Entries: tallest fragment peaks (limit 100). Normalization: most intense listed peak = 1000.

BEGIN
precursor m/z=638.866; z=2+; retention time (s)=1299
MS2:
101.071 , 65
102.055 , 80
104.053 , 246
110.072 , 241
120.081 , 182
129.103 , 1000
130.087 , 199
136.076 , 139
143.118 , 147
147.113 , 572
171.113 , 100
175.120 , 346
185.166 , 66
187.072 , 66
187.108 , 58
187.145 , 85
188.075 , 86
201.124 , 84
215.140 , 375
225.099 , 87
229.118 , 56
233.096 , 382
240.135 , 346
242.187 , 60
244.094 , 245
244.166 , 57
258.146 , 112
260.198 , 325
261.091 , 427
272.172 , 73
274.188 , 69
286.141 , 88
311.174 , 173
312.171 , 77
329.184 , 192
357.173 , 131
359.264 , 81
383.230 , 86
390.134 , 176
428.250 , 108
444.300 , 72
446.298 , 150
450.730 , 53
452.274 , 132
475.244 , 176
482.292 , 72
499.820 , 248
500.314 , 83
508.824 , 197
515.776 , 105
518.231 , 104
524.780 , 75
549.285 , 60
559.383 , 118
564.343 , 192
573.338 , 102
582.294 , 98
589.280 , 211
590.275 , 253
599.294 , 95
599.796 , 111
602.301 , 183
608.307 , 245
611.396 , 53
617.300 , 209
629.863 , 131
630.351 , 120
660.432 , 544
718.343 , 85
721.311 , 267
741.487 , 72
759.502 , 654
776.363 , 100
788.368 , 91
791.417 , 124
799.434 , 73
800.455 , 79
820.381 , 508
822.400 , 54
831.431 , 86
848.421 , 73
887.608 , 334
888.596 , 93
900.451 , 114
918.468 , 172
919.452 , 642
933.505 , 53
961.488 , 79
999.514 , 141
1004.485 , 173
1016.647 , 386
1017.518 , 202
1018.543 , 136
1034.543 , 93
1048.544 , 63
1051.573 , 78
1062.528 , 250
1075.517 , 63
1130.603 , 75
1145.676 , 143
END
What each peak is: 147.11 y1 +K, 260.20 y2 +I, 359.26 y3 +V, 446.30 y4 +S, 559.38 y5 +L, 660.43 y6 +T, 759.50 y7 +V, 887.61 y8 +K, 444.30 y8++, 1016.65 y9 +E, 508.82 y9++, 1145.68 y10 +E, 573.34 y10++, 261.09 b2 +ME, 390.13 b3 +E, 518.23 b4 +K, 617.30 b5 +V, 718.34 b6 +T, 831.43 b7 +L, 918.47 b8 +S, 1017.52 b9 +V, 1130.60 b10 +I, 129.10 y1-H2O, 130.09 y1-NH3, 242.19 y2-H2O, 741.49 y7-H2O, 499.82 y9-H2O++, 500.31 y9-NH3++, 564.34 y10-H2O++, 599.29 b5-H2O, 900.45 b8-H2O, 450.73 b8-H2O++, 999.51 b9-H2O, 233.10 a2, 629.86 precursor-H2O++, 630.35 precursor-NH3++, 187.11 int. SV, 187.15 int. TL-CO, 201.12 int. VT, 215.14 int. TL, 240.14 int. EK-H2O, 258.15 int. EK, 102.06 imm E, 104.05 imm M
Top hit: MEEKVTLSVIK
Match probability: 99%
Explained intensity: 55% | Cleavages seen: 10 of 10 | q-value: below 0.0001 | Protein: Fructose-1,6-bisphosphate aldolase/phosphatase (fbp, Q6M0F4) | Neutral mass: 1275.717 Da
Likely also present: ADGIVVMDYHR (2+), giving 175.12 y1, 187.07 b2, 244.09 b3, 475.24 y3, 721.31 y5, 820.38 y6, 919.45 y7

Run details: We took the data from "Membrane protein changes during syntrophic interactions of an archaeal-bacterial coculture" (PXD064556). The study covers Nitratidesulfovibrio vulgaris str. Hildenborough and Methanococcus maripaludis S2. Experimental condition: material: whole cells; medium: CCMA medium, anaerobic, 37 °C; time: stationary phase. For digestion, trypsin was used. Tandem mass spectra were obtained on Orbitrap Exploris 480 by means of HCD fragmentation.